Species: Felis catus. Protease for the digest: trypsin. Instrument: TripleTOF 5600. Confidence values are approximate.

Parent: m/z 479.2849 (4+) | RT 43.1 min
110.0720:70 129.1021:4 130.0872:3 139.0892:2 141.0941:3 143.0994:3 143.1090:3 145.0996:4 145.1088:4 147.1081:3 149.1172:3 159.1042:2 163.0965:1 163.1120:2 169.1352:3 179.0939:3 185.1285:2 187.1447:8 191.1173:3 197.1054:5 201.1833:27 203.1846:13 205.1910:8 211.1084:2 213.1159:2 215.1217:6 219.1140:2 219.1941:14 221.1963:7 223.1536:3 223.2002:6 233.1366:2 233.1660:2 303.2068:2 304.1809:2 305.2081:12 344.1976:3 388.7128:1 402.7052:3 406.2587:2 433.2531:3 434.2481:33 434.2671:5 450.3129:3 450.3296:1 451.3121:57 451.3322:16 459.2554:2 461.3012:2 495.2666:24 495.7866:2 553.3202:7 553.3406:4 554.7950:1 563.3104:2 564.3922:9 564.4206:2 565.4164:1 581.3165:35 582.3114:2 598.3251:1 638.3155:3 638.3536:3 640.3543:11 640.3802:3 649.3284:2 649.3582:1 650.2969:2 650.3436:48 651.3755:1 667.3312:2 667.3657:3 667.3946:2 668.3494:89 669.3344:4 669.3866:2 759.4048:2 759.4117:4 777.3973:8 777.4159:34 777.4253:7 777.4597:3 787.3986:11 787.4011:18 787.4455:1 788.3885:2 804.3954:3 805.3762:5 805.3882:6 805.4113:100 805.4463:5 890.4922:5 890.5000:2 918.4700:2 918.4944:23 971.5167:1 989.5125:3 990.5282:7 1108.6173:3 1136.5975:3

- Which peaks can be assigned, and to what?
  110.0720: immonium H | 185.1285: internal-IA | 305.2081: intact tag | 406.2587: a(1) | 434.2481: b(1) | 451.3121: y(1) | 495.2666: b(6)++ | 553.3202: a(2) | 563.3104: b(2)-H2O | 564.3922: y(2) | 581.3165: b(2) | 640.3543: a(3) | 650.3436: b(3)-H2O | 667.3946: y(9)++ | 668.3494: b(3) | 777.4159: a(4) | 787.4011: b(4)-H2O | 805.4113: b(4) | 890.4922: a(5) | 918.4944: b(5) | 971.5167: b(6)-H2O | 989.5125: b(6) | 1136.5975: b(7)

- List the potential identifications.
  (itraq8)-EFSHIAFLTIK(itraq8)
ID confidence: 0.99
Not ruled out: none close

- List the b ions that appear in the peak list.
  b1, b2, b3, b4, b5, b6 and b7.